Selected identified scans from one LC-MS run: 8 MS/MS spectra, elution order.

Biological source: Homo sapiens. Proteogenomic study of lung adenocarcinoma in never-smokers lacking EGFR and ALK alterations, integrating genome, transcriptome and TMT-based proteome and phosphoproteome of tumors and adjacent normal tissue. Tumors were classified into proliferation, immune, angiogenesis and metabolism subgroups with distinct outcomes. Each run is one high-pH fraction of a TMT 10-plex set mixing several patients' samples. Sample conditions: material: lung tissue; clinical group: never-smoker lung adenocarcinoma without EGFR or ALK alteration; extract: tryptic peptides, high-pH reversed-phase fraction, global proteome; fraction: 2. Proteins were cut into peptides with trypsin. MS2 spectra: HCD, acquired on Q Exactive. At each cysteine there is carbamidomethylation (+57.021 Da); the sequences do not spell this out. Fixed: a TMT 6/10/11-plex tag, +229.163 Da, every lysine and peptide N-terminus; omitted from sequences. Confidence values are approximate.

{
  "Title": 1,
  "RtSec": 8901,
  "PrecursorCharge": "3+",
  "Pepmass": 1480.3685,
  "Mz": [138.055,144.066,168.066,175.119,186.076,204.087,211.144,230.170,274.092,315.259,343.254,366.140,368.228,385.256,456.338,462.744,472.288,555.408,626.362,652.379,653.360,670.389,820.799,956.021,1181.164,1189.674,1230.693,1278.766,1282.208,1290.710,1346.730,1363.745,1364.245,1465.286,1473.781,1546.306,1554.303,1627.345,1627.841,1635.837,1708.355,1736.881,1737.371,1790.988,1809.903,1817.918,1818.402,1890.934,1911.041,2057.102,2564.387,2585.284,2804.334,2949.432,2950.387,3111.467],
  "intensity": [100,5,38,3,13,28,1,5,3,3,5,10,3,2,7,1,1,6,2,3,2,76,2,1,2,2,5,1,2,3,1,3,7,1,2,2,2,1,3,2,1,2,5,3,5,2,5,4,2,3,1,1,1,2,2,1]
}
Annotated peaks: 175.12 is y(1) +R, 385.26 is y(3) +PL, 472.29 is y(4) +S, 670.39 is y(6) +PT, 343.25 is b(1) +I, 456.34 is b(2) +I, 555.41 is b(3) +V, 1278.77 is b(9), 368.23 is y(3)-NH3, 652.38 is y(6)-H2O, 653.36 is y(6)-NH3, 315.26 is a(1), 138.06 is HexNAc fragment oxonium, 144.07 is HexNAc fragment oxonium, 168.07 is HexNAc-2H2O oxonium, 186.08 is HexNAc-H2O oxonium, 204.09 is HexNAc oxonium, 366.14 is HexHexNAc oxonium, 1290.71 is Y1^2+, 1363.75 is Y1+Fuc^2+, 1465.29 is Y2+Fuc^2+, 1554.30 is Y4^2+, 211.14 is int. PL, 230.17 is whole tag, 1364.25 is Y1+Fuc^2+ isotope
Likeliest peptide: IIVPLNNRENISDPTSPLR, glycosylated (about 2061 Da of glycan, composition uncertain), taking the precursor as the M+1 isotope peak
Probability: 0.90
Close rivals: n/a

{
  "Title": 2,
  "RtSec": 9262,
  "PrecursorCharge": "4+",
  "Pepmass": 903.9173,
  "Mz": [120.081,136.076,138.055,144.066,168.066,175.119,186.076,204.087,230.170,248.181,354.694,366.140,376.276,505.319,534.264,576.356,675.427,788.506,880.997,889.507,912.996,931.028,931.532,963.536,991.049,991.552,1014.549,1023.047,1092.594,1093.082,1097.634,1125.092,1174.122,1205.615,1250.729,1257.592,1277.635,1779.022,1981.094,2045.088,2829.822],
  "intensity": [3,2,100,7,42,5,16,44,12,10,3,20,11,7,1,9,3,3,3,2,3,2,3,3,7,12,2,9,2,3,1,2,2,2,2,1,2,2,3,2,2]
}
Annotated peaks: 376.28 is y(1) +K, 505.32 is y(2) +E, 576.36 is y(3) +A, 675.43 is y(4) +V, 788.51 is y(5) +L, 1250.73 is y(9), 138.06 is HexNAc fragment oxonium, 144.07 is HexNAc fragment oxonium, 168.07 is HexNAc-2H2O oxonium, 186.08 is HexNAc-H2O oxonium, 204.09 is HexNAc oxonium, 366.14 is HexHexNAc oxonium, 1023.05 is Y1^2+, 1205.62 is Y3^2+, 2045.09 is Y1, 120.08 is Imm-F, 230.17 is whole tag
Likeliest peptide: NM(+15.99)TLFSDLVAEK carrying about 1769 Da of N-glycan of unsettled composition, taking the precursor as the M+2 isotope peak
Probability: 0.90
Close rivals: n/a

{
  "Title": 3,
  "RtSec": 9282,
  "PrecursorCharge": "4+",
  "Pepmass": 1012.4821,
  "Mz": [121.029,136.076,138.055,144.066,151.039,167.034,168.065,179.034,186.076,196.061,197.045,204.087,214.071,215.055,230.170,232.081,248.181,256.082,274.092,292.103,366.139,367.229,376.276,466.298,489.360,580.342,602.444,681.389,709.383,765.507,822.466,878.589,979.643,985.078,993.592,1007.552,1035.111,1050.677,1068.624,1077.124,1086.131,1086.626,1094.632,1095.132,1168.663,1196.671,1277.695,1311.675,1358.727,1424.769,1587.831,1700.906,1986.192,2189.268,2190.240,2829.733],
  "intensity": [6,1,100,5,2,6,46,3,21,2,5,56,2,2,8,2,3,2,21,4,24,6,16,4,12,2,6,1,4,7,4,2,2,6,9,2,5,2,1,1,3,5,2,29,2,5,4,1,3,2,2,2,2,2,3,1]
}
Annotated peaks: 376.28 is y(1) +K, 489.36 is y(2) +L, 602.44 is y(3) +L, 765.51 is y(4) +Y, 878.59 is y(5) +I, 979.64 is y(6) +T, 1050.68 is y(7) +A, 367.23 is b(1) +H, 466.30 is b(2) +V, 580.34 is b(3) +N, 709.38 is b(4) +E, 822.47 is b(5) +I, 1007.55 is b(7) +NA, 681.39 is a(4), 138.06 is HexNAc fragment oxonium, 144.07 is HexNAc fragment oxonium, 168.07 is HexNAc-2H2O oxonium, 186.08 is HexNAc-H2O oxonium, 204.09 is HexNAc oxonium, 366.14 is HexHexNAc oxonium, 993.59 is Y0^2+, 1095.13 is Y1^2+, 1196.67 is Y2^2+, 1277.70 is Y3^2+, 1358.73 is Y4^2+, 1986.19 is Y0, 2189.27 is Y1, 136.08 is Imm-Y, 230.17 is whole tag
Likeliest peptide: HVNEINATIYLLK carrying about 2061 Da of N-glycan of unsettled composition
Probability: 0.90
Close rivals: n/a

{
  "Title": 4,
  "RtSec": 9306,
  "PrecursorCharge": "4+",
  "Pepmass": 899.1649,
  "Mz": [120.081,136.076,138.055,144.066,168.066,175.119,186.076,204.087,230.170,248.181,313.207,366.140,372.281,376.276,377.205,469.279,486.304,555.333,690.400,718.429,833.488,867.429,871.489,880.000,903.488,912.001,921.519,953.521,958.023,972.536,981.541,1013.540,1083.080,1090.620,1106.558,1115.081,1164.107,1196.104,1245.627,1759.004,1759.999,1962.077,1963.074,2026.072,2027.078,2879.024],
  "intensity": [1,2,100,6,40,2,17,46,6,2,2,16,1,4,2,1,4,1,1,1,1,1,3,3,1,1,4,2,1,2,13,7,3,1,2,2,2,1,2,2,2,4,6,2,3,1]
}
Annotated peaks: 175.12 is y(1) +R, 486.30 is y(4) +PTL, 833.49 is y(7) +SFL, 1090.62 is y(10) +GSL, 377.21 is b(1) +M(+15.99), 469.28 is y(4)-NH3, 555.33 is b(3)-CH4SO, 138.06 is HexNAc fragment oxonium, 144.07 is HexNAc fragment oxonium, 168.07 is HexNAc-2H2O oxonium, 186.08 is HexNAc-H2O oxonium, 204.09 is HexNAc oxonium, 366.14 is HexHexNAc oxonium, 912.00 is Y0^2+, 1013.54 is Y1^2+, 1115.08 is Y2^2+, 1196.10 is Y3^2+, 2026.07 is Y1, 120.08 is Imm-F, 230.17 is whole tag, 2027.08 is Y1 isotope
Likeliest peptide: M(+15.99)IENGSLSFLPTLR, glycosylated (about 1769 Da of glycan, composition uncertain), taking the precursor as the M+2 isotope peak
Probability: 0.90
Close rivals: n/a

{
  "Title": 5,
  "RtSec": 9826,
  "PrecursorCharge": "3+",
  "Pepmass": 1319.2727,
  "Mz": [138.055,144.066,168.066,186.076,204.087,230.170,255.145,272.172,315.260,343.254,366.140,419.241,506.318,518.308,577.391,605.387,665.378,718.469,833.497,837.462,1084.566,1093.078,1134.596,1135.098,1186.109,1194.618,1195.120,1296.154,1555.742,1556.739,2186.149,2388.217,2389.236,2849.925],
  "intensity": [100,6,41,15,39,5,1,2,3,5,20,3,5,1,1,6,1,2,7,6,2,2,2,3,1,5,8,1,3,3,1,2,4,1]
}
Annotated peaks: 272.17 is y(2) +PR, 419.24 is y(3) +F, 518.31 is y(4) +V, 665.38 is y(5) +F, 837.46 is y(7) +TA, 343.25 is b(1) +I, 506.32 is b(2) +Y, 605.39 is b(3) +V, 718.47 is b(4) +L, 833.50 is b(5) +D, 255.15 is y(2)-NH3, 315.26 is a(1), 577.39 is a(3), 138.06 is HexNAc fragment oxonium, 144.07 is HexNAc fragment oxonium, 168.07 is HexNAc-2H2O oxonium, 186.08 is HexNAc-H2O oxonium, 204.09 is HexNAc oxonium, 366.14 is HexHexNAc oxonium, 1093.08 is Y0^2+, 1194.62 is Y1^2+, 1296.15 is Y2^2+, 2388.22 is Y1, 230.17 is whole tag, 1195.12 is Y1^2+ isotope, 2389.24 is Y1 isotope
Likeliest peptide: IYVLDGTQNDTAFVFPR plus an N-glycan near 1769 Da; its composition is open, taking the precursor as the M+2 isotope peak
Probability: 0.90
Close rivals: n/a

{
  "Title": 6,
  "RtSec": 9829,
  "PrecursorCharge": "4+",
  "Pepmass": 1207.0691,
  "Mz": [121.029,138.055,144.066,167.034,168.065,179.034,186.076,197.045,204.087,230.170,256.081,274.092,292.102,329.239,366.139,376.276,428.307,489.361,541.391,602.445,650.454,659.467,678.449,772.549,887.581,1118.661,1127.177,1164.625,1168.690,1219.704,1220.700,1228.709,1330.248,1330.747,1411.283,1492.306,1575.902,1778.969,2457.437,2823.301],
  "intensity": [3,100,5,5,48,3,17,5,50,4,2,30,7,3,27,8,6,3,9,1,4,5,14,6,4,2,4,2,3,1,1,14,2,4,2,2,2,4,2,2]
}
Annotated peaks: 376.28 is y(1) +K, 489.36 is y(2) +I, 602.45 is y(3) +L, 659.47 is y(4) +G, 772.55 is y(5) +I, 887.58 is y(6) +D, 1575.90 is y(12), 329.24 is b(1) +V, 428.31 is b(2) +V, 541.39 is b(3) +L, 678.45 is b(4) +H, 650.45 is a(4), 138.06 is HexNAc fragment oxonium, 144.07 is HexNAc fragment oxonium, 168.07 is HexNAc-2H2O oxonium, 186.08 is HexNAc-H2O oxonium, 204.09 is HexNAc oxonium, 274.09 is NeuAc-H2O oxonium, 292.10 is NeuAc oxonium, 366.14 is HexHexNAc oxonium, 1127.18 is Y0^2+, 1228.71 is Y1^2+, 1330.25 is Y2^2+, 1411.28 is Y3^2+, 1492.31 is Y4^2+, 230.17 is whole tag, 1330.75 is Y2^2+ isotope
Likeliest peptide: VVLHPN(+2569.90)YSQVDIGLIK with an M+2 precursor
Probability: 0.90
Close rivals: n/a
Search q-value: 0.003; Source protein: Haptoglobin (HP, P00738); Protein positions: 236-251

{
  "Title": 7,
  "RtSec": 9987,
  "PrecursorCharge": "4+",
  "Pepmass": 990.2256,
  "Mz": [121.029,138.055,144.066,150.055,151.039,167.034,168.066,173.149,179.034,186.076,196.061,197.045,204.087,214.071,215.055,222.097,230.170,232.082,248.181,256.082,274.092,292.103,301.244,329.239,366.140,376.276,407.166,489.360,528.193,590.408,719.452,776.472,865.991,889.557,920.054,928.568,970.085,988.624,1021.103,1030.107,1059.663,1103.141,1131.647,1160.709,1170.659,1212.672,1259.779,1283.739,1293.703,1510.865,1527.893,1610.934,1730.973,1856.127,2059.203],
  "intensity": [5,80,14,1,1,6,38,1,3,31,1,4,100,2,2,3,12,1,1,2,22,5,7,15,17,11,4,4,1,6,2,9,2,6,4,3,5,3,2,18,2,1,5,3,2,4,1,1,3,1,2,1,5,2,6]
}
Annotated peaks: 376.28 is y(1) +K, 489.36 is y(2) +L, 590.41 is y(3) +T, 719.45 is y(4) +E, 776.47 is y(5) +G, 889.56 is y(6) +L, 988.62 is y(7) +V, 1059.66 is y(8) +A, 1160.71 is y(9) +T, 1259.78 is y(10) +V, 1527.89 is y(13) +PGN, 329.24 is b(1) +V, 1510.87 is y(13)-NH3, 301.24 is a(1), 138.06 is HexNAc fragment oxonium, 144.07 is HexNAc fragment oxonium, 168.07 is HexNAc-2H2O oxonium, 186.08 is HexNAc-H2O oxonium, 204.09 is HexNAc oxonium, 274.09 is NeuAc-H2O oxonium, 292.10 is NeuAc oxonium, 366.14 is HexHexNAc oxonium, 528.19 is Hex2HexNAc oxonium, 928.57 is Y0^2+, 1030.11 is Y1^2+, 1103.14 is Y1+Fuc^2+, 1131.65 is Y2^2+, 1212.67 is Y3^2+, 1293.70 is Y4^2+, 1856.13 is Y0, 2059.20 is Y1, 230.17 is whole tag
Likeliest peptide: VPGN(+2100.76)VTAVLGETLK with an M+1 precursor
Probability: 0.90
Close rivals: n/a
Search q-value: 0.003; Source protein: Polymeric immunoglobulin receptor (PIGR, P01833); Protein positions: 466-479

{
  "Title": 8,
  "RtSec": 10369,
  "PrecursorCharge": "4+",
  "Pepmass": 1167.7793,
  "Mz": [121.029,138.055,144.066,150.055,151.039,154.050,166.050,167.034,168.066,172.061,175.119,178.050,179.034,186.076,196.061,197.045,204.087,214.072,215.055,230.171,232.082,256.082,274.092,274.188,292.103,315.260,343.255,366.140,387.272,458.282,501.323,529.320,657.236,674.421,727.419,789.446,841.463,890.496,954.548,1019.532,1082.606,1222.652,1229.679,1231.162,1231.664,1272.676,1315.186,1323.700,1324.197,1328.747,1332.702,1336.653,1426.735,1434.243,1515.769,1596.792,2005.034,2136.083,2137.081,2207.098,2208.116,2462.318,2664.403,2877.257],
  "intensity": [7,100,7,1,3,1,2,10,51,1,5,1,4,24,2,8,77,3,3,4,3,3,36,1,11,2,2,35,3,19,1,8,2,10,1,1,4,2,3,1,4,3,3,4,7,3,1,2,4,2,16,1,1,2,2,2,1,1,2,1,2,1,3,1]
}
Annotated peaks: 175.12 is y(1) +R, 274.19 is y(2) +V, 387.27 is y(3) +L, 674.42 is y(6) +STV, 789.45 is y(7) +D, 890.50 is y(8) +T, 1019.53 is y(9) +E, 343.26 is b(1) +L, 458.28 is b(2) +D, 529.32 is b(3) +A, 727.42 is b(5) +PT, 841.46 is b(6) +N, 954.55 is b(7) +L, 1082.61 is b(8) +Q, 1229.68 is b(9) +F, 1328.75 is b(10) +V, 315.26 is a(1), 501.32 is a(3), 138.06 is HexNAc fragment oxonium, 144.07 is HexNAc fragment oxonium, 168.07 is HexNAc-2H2O oxonium, 186.08 is HexNAc-H2O oxonium, 204.09 is HexNAc oxonium, 274.09 is NeuAc-H2O oxonium, 292.10 is NeuAc oxonium, 366.14 is HexHexNAc oxonium, 657.24 is HexHexNAcNeuAc oxonium, 1231.16 is Y0^2+, 1332.70 is Y1^2+, 1434.24 is Y2^2+, 2664.40 is Y1, 230.17 is whole tag, 1231.66 is Y0^2+ isotope
Likeliest peptide: LDAPTNLQFVN(+2204.77)ETDSTVLVR with an M+2 precursor
Probability: 0.90
Close rivals: n/a
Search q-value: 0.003; Source protein: Fibronectin (FN1, P02751); Protein positions: 997-1016